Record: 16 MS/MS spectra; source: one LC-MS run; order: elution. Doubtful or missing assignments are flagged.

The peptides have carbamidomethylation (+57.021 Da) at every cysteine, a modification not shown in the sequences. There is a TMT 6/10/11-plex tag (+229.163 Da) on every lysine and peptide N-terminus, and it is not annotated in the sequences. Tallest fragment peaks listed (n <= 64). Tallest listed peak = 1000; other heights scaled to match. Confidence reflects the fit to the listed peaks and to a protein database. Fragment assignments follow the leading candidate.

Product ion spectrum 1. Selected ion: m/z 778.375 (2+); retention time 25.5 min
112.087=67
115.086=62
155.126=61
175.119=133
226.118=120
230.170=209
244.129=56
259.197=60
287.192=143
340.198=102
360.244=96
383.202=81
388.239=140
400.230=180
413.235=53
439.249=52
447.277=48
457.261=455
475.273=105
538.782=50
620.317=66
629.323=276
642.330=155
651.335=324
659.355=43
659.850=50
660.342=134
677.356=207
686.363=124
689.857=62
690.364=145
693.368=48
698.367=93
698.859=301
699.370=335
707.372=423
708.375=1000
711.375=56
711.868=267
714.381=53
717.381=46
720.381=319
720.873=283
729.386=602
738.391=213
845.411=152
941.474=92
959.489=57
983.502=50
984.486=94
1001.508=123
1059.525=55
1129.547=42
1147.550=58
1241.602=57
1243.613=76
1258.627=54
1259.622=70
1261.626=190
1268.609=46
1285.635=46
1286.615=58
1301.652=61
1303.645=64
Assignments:
- y1+ +R, 175.119
- y3+ +PQ, 400.230
- y9+, 1001.508
- b1+ +G, 287.192
- b2+ +T, 388.239
- y3-NH3+, 383.202
- y9-H2O+, 983.502
- y9-NH3+, 984.486
- b3-H3PO4+, 457.261
- b11-H3PO4++, 642.330
- a1+, 259.197
- a2+, 360.244
- parent-H3PO4++, 729.386
- imm R-NH3, 112.087
- intact tag, 230.170
Call: GTS(ph)PSSSSRPQR - 0.45; GTSPSS(ph)SSRPQR - 0.15; GTSPSSSS(ph)RPQR - 0.15; GTSPSSS(ph)SRPQR - 0.15
Too few site-determining ions to place the modification firmly.
Neutral mass: 1554.735 Da

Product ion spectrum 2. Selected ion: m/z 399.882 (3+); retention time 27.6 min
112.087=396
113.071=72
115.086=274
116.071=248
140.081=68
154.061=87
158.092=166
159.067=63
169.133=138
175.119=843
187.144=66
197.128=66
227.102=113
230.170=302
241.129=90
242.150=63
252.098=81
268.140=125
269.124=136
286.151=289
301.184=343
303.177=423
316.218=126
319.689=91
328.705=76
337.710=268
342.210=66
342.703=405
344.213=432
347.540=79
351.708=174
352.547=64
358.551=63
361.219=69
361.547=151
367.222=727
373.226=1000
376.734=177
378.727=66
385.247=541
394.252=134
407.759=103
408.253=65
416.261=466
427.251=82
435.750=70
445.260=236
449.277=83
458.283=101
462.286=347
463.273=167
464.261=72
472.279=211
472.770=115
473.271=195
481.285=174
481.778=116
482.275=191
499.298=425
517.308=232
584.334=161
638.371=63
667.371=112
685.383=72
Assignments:
- y1+ +R, 175.119
- y2+ +Q, 303.177
- y3+ +I, 416.261
- b1+ +N, 344.213
- b2+ +T, 445.260
- b3++ +R, 301.184
- y1-NH3+, 158.092
- y2-NH3+, 286.151
- y4-H3PO4+, 499.298
- y6-H3PO4++, 378.727
- b2-H2O+, 427.251
- b3-NH3+, 584.334
- b4-H3PO4++, 342.703
- b6-H3PO4++, 463.273
- a1+, 316.218
- parent-H3PO4+++, 367.222
- IQ internal, 242.150
- imm R-NH3, 112.087
- intact tag, 230.170
Call: NTRT(ph)IQR - 0.99
Mods: phosphorylation on T4
Chemical formula: C43[13C]4H86N16[15N]O17P
Calculated mass: 1196.6230 Da
Intensity explained: 47%
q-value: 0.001
Neutral mass: 1196.624 Da

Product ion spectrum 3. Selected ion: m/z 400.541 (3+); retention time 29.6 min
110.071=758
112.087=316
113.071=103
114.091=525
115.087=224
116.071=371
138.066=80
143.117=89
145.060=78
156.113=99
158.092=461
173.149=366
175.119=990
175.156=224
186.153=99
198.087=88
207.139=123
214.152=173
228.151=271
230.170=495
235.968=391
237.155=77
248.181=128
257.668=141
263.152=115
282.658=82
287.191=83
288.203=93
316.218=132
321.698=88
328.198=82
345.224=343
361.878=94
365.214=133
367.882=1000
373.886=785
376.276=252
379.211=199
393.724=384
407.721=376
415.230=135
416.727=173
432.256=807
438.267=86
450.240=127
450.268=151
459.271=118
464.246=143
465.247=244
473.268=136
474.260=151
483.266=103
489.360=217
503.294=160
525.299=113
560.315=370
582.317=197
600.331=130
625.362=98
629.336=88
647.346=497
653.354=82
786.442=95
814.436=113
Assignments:
- y1+ +R, 175.119
- y2+ +L, 288.203
- y3+ +G, 345.224
- y4+ +S, 432.256
- y5+ +A, 503.294
- y6+ +G, 560.315
- y7+ +S, 647.346
- y1-NH3+, 158.092
- y3-NH3+, 328.198
- y4-NH3+, 415.230
- y7-H2O+, 629.336
- b2-H3PO4++, 228.151
- b6-H3PO4++, 379.211
- b7-H3PO4+, 814.436
- b7-H3PO4++, 407.721
- parent-H3PO4+++, 367.882
- imm R-NH3, 112.087
- intact tag, 230.170
Call: S(ph)RSGASGLR - 0.98
Mods: phosphorylation on S1
Chemical formula: C42[13C]4H84N16[15N]O18P
Calculated mass: 1198.6022 Da
Intensity explained: 44%
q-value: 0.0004
Neutral mass: 1198.601 Da

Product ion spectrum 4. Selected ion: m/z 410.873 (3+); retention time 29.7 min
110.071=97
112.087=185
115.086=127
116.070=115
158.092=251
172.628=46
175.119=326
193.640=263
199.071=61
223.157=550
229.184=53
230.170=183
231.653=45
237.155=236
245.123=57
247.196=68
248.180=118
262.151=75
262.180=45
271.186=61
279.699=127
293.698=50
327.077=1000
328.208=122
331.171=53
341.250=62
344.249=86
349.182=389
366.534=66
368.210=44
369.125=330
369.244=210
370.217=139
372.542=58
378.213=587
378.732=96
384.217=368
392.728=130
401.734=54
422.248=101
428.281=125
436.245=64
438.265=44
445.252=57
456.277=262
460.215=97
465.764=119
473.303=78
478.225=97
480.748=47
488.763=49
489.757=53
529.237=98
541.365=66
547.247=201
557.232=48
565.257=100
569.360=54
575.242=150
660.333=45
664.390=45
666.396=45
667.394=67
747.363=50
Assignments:
- y1+ +R, 175.119
- y2+ +S, 262.151
- y3+ +S, 349.182
- y4+ +E, 478.225
- b1++ +R, 193.640
- b2+ +S, 473.303
- b2++, 237.155
- b3++ +I, 293.698
- y1-NH3+, 158.092
- y2-NH3+, 245.123
- y3-H2O+, 331.171
- y4-H2O+, 460.215
- y5-H3PO4+, 547.247
- y6-H3PO4+, 660.333
- y7-H3PO4+, 747.363
- b2-NH3+, 456.277
- b3-NH3+, 569.360
- b4-H3PO4++, 328.208
- b5-H3PO4++, 392.728
- b6-H3PO4++, 436.245
- parent-H3PO4+++, 378.213
- imm R-NH3, 112.087
- intact tag, 230.170
Call: RSIS(ph)ESSR - 0.99
Mods: phosphorylation on S4
Chemical formula: C43[13C]4H85N15[15N]O20P
Calculated mass: 1229.5968 Da
Intensity explained: 42%
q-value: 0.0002
Neutral mass: 1229.597 Da

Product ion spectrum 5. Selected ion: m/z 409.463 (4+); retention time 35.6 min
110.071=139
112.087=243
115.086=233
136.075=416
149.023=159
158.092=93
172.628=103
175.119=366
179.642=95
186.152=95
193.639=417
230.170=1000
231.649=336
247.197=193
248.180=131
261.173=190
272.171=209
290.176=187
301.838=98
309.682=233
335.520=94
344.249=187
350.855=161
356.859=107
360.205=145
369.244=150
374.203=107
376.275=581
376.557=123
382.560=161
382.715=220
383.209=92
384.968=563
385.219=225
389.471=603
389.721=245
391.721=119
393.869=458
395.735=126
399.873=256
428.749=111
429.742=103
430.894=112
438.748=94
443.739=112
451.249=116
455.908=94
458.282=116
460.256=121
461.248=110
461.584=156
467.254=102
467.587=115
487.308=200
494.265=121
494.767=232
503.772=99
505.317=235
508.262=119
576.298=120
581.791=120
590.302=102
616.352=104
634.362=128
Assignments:
- y1+ +K, 376.275
- y2+ +E, 505.317
- y3+ +E, 634.362
- y4++ +R, 395.735
- y5++ +E, 460.256
- b1++ +R, 193.639
- y2-H2O+, 487.308
- y3-H2O+, 616.352
- y5-H2O++, 451.249
- y6-H3PO4++, 494.767
- y7-H3PO4++, 576.298
- b3-H3PO4++, 309.682
- b4-H3PO4++, 374.203
- parent-H3PO4++++, 384.968
- imm R-NH3, 112.087
- imm Y, 136.075
- intact tag, 230.170
- parent-H3PO4++++ iso1, 385.219
Call: RYS(ph)EREEK - 0.98
Mods: phosphorylation on S3
Chemical formula: C61[13C]8H114N17[15N]2O24P
Calculated mass: 1633.8231 Da
Intensity explained: 41%
Neutral mass: 1633.823 Da

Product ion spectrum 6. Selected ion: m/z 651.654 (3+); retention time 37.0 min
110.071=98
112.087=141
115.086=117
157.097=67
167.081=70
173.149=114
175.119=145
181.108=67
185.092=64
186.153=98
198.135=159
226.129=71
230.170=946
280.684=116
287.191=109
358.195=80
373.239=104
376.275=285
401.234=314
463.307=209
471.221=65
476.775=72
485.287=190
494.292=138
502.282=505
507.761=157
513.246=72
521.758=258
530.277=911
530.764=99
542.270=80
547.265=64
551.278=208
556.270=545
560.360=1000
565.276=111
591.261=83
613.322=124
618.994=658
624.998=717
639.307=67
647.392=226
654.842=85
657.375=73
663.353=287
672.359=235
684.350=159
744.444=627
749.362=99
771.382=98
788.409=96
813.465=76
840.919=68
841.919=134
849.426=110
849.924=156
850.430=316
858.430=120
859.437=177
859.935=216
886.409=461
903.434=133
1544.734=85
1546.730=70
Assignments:
- y1+ +K, 376.275
- y2+ +S, 463.307
- y3+ +P, 560.360
- y3++, 280.684
- y4+ +S, 647.392
- y5+ +P, 744.444
- b1+ +G, 287.191
- b2+ +N, 401.234
- b3+ +E, 530.277
- b5+ +PG, 684.350
- b6+ +S, 771.382
- b7+ +D, 886.409
- b8++ +R, 521.758
- y6-H3PO4+, 813.465
- y7-H3PO4++, 485.287
- y11-H3PO4++, 663.353
- b3-NH3+, 513.246
- b9-H3PO4++, 556.270
- a2+, 373.239
- a3+, 502.282
- parent-H3PO4+++, 618.994
- PS-CO internal, 157.097
- PS-H2O internal, 167.081
- PS internal, 185.092
- imm R-NH3, 112.087
- intact tag, 230.170
Call: GNEPGSDRS(ph)PSPSK - 0.99
Mods: phosphorylation on S9
Chemical formula: C72[13C]8H132N21[15N]2O31P
Calculated mass: 1951.9406 Da
Intensity explained: 62%
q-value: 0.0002
Neutral mass: 1951.940 Da

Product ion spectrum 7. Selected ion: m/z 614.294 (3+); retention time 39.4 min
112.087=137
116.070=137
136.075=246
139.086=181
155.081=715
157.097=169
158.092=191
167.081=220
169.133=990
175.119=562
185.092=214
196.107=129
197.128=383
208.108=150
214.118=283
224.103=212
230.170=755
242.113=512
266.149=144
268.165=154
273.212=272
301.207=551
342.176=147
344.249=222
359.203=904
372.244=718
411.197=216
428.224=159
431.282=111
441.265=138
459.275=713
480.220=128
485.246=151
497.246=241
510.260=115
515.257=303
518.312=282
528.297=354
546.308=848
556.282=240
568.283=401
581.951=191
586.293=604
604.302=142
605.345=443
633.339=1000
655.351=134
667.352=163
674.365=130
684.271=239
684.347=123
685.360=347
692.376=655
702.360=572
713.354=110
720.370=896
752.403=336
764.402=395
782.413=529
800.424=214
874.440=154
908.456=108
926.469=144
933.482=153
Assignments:
- y1+ +R, 175.119
- y3+ +PS, 359.203
- y6+ +ASS(ph), 684.271
- b1+ +A, 301.207
- b2+ +A, 372.244
- b3+ +S, 459.275
- b4+ +S, 546.308
- b5+ +S, 633.339
- b6+ +S, 720.370
- b8+ +PG, 874.440
- y1-NH3+, 158.092
- y3-NH3+, 342.176
- y4-H3PO4+, 428.224
- y5-H3PO4+, 515.257
- y6-H3PO4+, 586.293
- y7-H3PO4+, 685.360
- y8-H3PO4+, 782.413
- y10-H3PO4+, 926.469
- b3-H2O+, 441.265
- b4-H2O+, 528.297
- b6-H2O+, 702.360
- a1+, 273.212
- a2+, 344.249
- a3+, 431.282
- a4+, 518.312
- a5+, 605.345
- a6+, 692.376
- PG internal, 155.081
- SP-CO internal, 157.097
- SP-H2O internal, 167.081
- PV-CO internal, 169.133
- SP internal, 185.092
- PV internal, 197.128
- SPG-H2O internal, 224.103
- SPG internal, 242.113
- PVA internal, 268.165
- imm R-NH3, 112.087
- intact tag, 230.170
Call: AASSSSPGSPVASS(ph)PSR - 0.95
Mods: phosphorylation on S14
Chemical formula: C69[13C]4H123N21[15N]O31P
Calculated mass: 1839.8567 Da
Intensity explained: 77%
Neutral mass: 1839.860 Da

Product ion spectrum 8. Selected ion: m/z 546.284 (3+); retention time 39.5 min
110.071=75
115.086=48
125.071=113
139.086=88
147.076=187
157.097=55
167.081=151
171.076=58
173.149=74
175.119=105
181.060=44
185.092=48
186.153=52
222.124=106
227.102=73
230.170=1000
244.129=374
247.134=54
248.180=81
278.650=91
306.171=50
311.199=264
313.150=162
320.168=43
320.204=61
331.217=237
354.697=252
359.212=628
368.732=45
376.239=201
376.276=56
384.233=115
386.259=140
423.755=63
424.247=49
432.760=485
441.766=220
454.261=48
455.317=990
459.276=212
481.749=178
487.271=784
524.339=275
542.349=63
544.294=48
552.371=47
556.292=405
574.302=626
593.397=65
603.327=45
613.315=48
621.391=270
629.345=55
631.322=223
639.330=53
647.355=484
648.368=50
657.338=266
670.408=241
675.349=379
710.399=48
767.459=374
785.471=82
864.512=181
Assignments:
- y1+ +Q, 147.076
- y2+ +P, 244.129
- y6++, 481.749
- b1+ +E, 359.212
- b2+ +Q, 487.271
- b3+ +S, 574.302
- b4+ +T, 675.349
- y2-NH3+, 227.102
- y3-H3PO4+, 313.150
- y4-H3PO4+, 670.408
- y5-H3PO4+, 767.459
- y5-H3PO4++, 384.233
- y6-H3PO4+, 864.512
- y6-H3PO4++, 432.760
- b3-H2O+, 556.292
- b4-H2O+, 657.338
- b8-H3PO4++, 648.368
- a1+, 331.217
- a2+, 459.276
- a4+, 647.355
- PK internal, 455.317
- PPK internal, 552.371
- intact tag, 230.170
Call: EQSTPPKS(ph)PQ - 0.99
Mods: phosphorylation on S8
Chemical formula: C62[13C]8H116N15[15N]2O25P
Calculated mass: 1635.8275 Da
Intensity explained: 68%
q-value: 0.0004
Neutral mass: 1635.830 Da

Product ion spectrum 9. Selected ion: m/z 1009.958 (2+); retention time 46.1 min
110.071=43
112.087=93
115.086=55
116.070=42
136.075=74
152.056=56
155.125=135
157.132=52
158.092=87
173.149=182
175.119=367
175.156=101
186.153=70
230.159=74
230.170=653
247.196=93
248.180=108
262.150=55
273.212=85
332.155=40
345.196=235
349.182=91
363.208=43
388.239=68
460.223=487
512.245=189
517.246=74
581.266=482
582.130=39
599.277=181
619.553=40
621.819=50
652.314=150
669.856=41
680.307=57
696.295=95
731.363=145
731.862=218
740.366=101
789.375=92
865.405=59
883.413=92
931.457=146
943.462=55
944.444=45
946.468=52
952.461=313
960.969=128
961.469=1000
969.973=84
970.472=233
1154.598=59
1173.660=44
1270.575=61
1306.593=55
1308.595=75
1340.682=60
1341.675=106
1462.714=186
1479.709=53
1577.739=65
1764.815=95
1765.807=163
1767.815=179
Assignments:
- y1+ +R, 175.119
- y2+ +S, 262.150
- y3+ +S, 349.182
- y4+ +Y, 512.245
- b1+ +D, 345.196
- b2+ +D, 460.223
- b3+ +G, 517.246
- b4+ +Y, 680.307
- b8+, 1340.682
- y1-NH3+, 158.092
- y3-NH3+, 332.155
- y5-H3PO4+, 581.266
- y6-H3PO4+, 696.295
- y8-H3PO4+, 1154.598
- y11-H3PO4++, 731.363
- a4+, 652.314
- parent-H3PO4++, 960.969
- imm R-NH3, 112.087
- imm Y, 136.075
- intact tag, 230.170
- y11-H3PO4++ iso1, 731.862
Call: DDGYSTKDS(ph)YSSR - 0.90; DDGYST(ph)KDSYSSR - 0.05
Too few site-determining ions to place the modification firmly.
Mods: phosphorylation on S9
Chemical formula: C76[13C]8H130N19[15N]2O34P
Calculated mass: 2017.9036 Da
Intensity explained: 44%
Neutral mass: 2017.901 Da

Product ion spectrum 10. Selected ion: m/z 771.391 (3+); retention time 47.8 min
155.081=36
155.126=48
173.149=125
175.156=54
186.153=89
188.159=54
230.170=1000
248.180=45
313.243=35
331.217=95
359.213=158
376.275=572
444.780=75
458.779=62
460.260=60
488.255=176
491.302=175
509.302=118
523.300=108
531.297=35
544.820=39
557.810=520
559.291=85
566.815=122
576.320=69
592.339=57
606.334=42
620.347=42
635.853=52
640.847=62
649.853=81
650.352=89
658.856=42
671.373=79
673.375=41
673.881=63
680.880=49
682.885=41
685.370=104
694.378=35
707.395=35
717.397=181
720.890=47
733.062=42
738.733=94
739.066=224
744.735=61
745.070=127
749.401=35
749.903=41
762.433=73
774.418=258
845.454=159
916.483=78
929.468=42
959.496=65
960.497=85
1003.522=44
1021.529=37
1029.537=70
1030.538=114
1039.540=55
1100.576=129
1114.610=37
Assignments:
- y1+ +K, 376.275
- y2+ +D, 491.302
- y3+ +E, 620.347
- y4+ +P, 717.397
- y5+ +G, 774.418
- y6+ +A, 845.454
- y8+ +SA, 1003.522
- y9+ +P, 1100.576
- b1+ +E, 359.213
- b2+ +E, 488.255
- b3+ +A, 559.291
- b4++ +K, 458.779
- b5++ +E, 523.300
- b6-H3PO4+, 1114.610
- b6-H3PO4++, 557.810
- b7-H3PO4++, 606.334
- b8-H3PO4++, 649.853
- b9-H3PO4++, 685.370
- b10-H3PO4++, 720.890
- b11-H3PO4++, 749.401
- a1+, 331.217
- a2+, 460.260
- a3+, 531.297
- parent-H3PO4+++, 738.733
- GP internal, 155.081
- intact tag, 230.170
- b8-H3PO4++ iso1, 650.352
- parent-H3PO4+++ iso1, 739.066
- b11-H3PO4++ iso1, 749.903
Call: EEAKES(ph)PSAAGPEDK - 0.99
Mods: phosphorylation on S6
Chemical formula: C87[13C]12H162N20[15N]3O37P
Calculated mass: 2311.1553 Da
Intensity explained: 67%
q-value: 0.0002
Neutral mass: 2311.151 Da

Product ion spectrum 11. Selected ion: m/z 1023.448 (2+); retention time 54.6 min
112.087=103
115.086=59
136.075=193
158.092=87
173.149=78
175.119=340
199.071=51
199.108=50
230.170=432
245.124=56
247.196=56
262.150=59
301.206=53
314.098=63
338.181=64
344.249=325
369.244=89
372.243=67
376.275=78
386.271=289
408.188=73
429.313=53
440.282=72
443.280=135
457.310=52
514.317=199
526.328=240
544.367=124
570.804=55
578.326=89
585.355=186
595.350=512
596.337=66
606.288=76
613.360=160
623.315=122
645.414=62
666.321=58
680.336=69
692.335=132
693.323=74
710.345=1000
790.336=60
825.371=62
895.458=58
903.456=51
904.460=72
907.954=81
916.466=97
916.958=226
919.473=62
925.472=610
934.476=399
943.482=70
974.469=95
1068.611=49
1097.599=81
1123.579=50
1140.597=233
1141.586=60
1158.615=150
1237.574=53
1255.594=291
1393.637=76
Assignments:
- y1+ +R, 175.119
- y2+ +S, 262.150
- y5+ +PTY, 623.315
- b1+ +R, 386.271
- b2+ +A, 457.310
- y1-NH3+, 158.092
- y2-NH3+, 245.124
- y3-NH3+, 408.188
- y5-NH3+, 606.288
- y6-H3PO4+, 692.335
- y11-H3PO4+, 1237.574
- b2-NH3+, 440.282
- b3-H2O+, 526.328
- b4-H3PO4+, 613.360
- b4-H2O+, 693.323
- b9-H3PO4+, 1158.615
- a2+, 429.313
- parent-H3PO4++, 974.469
- imm R-NH3, 112.087
- imm Y, 136.075
- intact tag, 230.170
Call: RASS(ph)PGYIDS(ph)PTYSR - 0.50; RAS(ph)S(ph)PGYIDSPTYSR - 0.40
Too few site-determining ions to place the modification firmly.
Neutral mass: 2044.881 Da

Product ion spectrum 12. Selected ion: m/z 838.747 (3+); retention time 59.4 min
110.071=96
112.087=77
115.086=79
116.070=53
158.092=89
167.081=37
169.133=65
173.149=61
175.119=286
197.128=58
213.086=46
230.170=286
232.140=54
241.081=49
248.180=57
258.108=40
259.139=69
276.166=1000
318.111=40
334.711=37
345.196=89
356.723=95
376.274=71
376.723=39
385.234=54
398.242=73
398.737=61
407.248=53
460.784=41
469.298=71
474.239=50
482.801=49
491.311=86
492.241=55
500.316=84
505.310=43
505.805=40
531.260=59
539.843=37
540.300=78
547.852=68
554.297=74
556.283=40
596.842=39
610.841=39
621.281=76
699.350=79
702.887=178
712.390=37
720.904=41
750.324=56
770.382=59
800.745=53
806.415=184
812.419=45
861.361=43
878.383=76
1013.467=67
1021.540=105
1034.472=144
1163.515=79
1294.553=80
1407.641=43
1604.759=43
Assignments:
- y1+ +R, 175.119
- y2+ +T, 276.166
- y4+ +TD, 492.241
- y5+ +E, 621.281
- y6+ +E, 750.324
- y7+ +Q, 878.383
- y9+ +GV, 1034.472
- y10+ +E, 1163.515
- y11+ +M, 1294.553
- y12+ +I, 1407.641
- b7++, 554.297
- b8++ +I, 610.841
- y1-NH3+, 158.092
- y2-NH3+, 259.139
- y7-NH3+, 861.361
- b4-H3PO4++, 356.723
- b5-H3PO4++, 407.248
- b7-H3PO4++, 505.310
- PV-CO internal, 169.133
- PV internal, 197.128
- QE internal, 258.108
- MEG internal, 318.111
- imm R-NH3, 112.087
- intact tag, 230.170
Call: RRTS(ph)TPVIMEGVQEETDTR - 0.60; RRT(ph)STPVIMEGVQEETDTR - 0.25; RRTST(ph)PVIMEGVQEETDTR - 0.10
Too few site-determining ions to place the modification firmly.
Neutral mass: 2513.219 Da

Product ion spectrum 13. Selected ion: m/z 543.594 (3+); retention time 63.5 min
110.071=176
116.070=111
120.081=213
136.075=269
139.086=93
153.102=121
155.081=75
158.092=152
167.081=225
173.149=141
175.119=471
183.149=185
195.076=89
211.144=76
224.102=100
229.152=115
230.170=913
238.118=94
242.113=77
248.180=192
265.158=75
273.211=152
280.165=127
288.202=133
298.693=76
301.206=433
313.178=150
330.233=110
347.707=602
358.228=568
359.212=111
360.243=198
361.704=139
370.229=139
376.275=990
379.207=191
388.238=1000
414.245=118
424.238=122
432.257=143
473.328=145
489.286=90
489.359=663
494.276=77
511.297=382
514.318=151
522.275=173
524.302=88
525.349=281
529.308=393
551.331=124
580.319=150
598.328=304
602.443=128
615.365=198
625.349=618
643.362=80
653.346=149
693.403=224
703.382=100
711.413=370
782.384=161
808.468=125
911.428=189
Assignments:
- y1+ +R, 175.119
- y2+ +L, 288.202
- y4+ +GS, 432.257
- y5+ +P, 529.308
- y5++, 265.158
- b1+ +A, 301.206
- b2+ +S, 388.238
- y1-NH3+, 158.092
- y4-H2O+, 414.245
- y5-H2O+, 511.297
- y6-H3PO4+, 598.328
- y7-H3PO4+, 711.413
- y8-H3PO4+, 808.468
- b2-H2O+, 370.229
- b4-H2O+, 524.302
- b5-H3PO4+, 625.349
- a1+, 273.211
- a2+, 360.243
- SPG-H2O internal, 224.102
- SPG internal, 242.113
- intact tag, 230.170
Call: ASPGT(ph)PLS(ph)PGSLR - 0.95; AS(ph)PGTPLS(ph)PGSLR - 0.05
Too few site-determining ions to place the modification firmly.
Mods: phosphorylation on T5 and phosphorylation on S8
Chemical formula: C61[13C]4H112N17[15N]O26P2
Calculated mass: 1627.7575 Da
Intensity explained: 43%
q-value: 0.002
Neutral mass: 1627.760 Da

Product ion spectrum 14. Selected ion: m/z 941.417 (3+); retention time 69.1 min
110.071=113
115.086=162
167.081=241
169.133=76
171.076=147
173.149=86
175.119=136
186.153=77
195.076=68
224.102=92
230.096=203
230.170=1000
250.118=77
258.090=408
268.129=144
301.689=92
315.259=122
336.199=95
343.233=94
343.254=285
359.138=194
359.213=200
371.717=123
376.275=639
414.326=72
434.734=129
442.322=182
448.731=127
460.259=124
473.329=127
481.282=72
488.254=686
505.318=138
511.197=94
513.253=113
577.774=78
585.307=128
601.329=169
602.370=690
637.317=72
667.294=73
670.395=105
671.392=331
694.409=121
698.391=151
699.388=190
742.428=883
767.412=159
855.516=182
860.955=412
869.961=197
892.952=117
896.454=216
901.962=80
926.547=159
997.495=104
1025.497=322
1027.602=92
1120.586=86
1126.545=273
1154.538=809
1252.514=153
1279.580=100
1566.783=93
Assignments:
- y1+ +K, 376.275
- y2+ +E, 505.318
- y3+ +P, 602.370
- y3++, 301.689
- b1+ +E, 359.213
- b2+ +E, 488.254
- b3+ +P, 585.307
- b4+ +L, 698.391
- b8+, 1252.514
- y4-H3PO4+, 671.392
- y4-H3PO4++, 336.199
- y5-H3PO4+, 742.428
- y5-H3PO4++, 371.717
- y6-H3PO4+, 855.516
- y7-H3PO4+, 926.547
- y8-H3PO4+, 1027.602
- b5-H3PO4+, 767.412
- b6-H3PO4+, 896.454
- b7-H3PO4+, 1025.497
- b8-H3PO4+, 1154.538
- a2+, 460.259
- a4+, 670.395
- PC-CO internal, 230.096
- PC internal, 258.090
- PCT internal, 359.138
- intact tag, 230.170
Call: EEPLS(ph)EEEPCTSTAIAS(ph)PEK - 0.99
Mods: phosphorylation on S5 and phosphorylation on S17
Chemical formula: C107[13C]8H188N24[15N]2O49P2S
Calculated mass: 2821.2424 Da
Intensity explained: 62%
Neutral mass: 2821.229 Da

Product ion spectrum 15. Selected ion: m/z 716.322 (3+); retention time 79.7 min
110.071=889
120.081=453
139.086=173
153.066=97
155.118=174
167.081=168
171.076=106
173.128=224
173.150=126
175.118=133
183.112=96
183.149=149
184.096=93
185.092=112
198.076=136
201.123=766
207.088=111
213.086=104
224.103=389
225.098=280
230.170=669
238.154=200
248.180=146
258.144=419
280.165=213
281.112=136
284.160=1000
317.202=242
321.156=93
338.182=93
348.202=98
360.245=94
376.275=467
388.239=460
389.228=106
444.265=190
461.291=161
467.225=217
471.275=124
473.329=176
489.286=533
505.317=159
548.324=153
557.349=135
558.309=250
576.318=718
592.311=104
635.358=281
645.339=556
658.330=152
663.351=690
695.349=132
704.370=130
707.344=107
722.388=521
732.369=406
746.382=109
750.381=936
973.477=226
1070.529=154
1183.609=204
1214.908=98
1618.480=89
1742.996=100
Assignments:
- b1+ +S, 317.202
- b2+ +A, 388.239
- b3+ +T, 489.286
- b4+ +S, 576.318
- b5+ +S, 663.351
- b6+ +S, 750.381
- y2-H3PO4+, 201.123
- b3-H2O+, 471.275
- b4-H2O+, 558.309
- b5-H2O+, 645.339
- b6-H2O+, 732.369
- b9-H3PO4+, 973.477
- b10-H3PO4+, 1070.529
- b11-H3PO4+, 1183.609
- a2+, 360.245
- a3+, 461.291
- a4+, 548.324
- a5+, 635.358
- a6+, 722.388
- SP-H2O internal, 167.081
- SP internal, 185.092
- HS-H2O internal, 207.088
- HS internal, 225.098
- LHS internal, 338.182
- PLH internal, 348.202
- HSLE internal, 467.225
- imm H, 110.071
- intact tag, 230.170
Call: SATSSSPGS(ph)PLHSLETS(ph)L - 0.65; SATSSSPGS(ph)PLHS(ph)LETSL - 0.20; SATSSSPGS(ph)PLHSLET(ph)SL - 0.10
Too few site-determining ions to place the modification firmly.
Neutral mass: 2145.944 Da

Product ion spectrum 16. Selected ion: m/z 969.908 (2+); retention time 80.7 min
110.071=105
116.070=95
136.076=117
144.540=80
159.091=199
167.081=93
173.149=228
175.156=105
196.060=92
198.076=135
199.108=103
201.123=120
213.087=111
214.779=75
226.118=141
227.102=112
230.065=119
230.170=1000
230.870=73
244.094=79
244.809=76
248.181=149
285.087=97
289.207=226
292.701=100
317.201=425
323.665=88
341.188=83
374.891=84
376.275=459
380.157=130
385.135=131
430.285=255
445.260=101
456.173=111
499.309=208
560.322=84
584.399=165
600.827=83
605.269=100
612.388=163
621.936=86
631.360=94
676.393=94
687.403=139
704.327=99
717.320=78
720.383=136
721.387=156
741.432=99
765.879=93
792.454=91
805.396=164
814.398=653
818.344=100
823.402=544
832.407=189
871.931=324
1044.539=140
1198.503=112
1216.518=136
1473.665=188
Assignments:
- y1+ +P, 116.070
- b1+ +S, 317.201
- b2+ +L, 430.285
- y2-H2O+, 213.087
- b3-H3PO4+, 499.309
- b4-H3PO4+, 612.388
- b5-H3PO4+, 741.432
- b8-H3PO4+, 1044.539
- b9-H3PO4++, 600.827
- a1+, 289.207
- imm W, 159.091
- intact tag, 230.170
Call: SLS(ph)LESTDRGS(ph)WDP - 0.75; SLS(ph)LES(ph)TDRGSWDP - 0.15; SLS(ph)LEST(ph)DRGSWDP - 0.05
Too few site-determining ions to place the modification firmly.
Neutral mass: 1937.801 Da

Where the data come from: Material from Homo sapiens was analysed. Sample details: strain: HuCCT1; material: biliary tract cancer cells; extract: IMAC phosphopeptide enrichment. Enzymatic digestion was performed using trypsin. The data come from Q Exactive.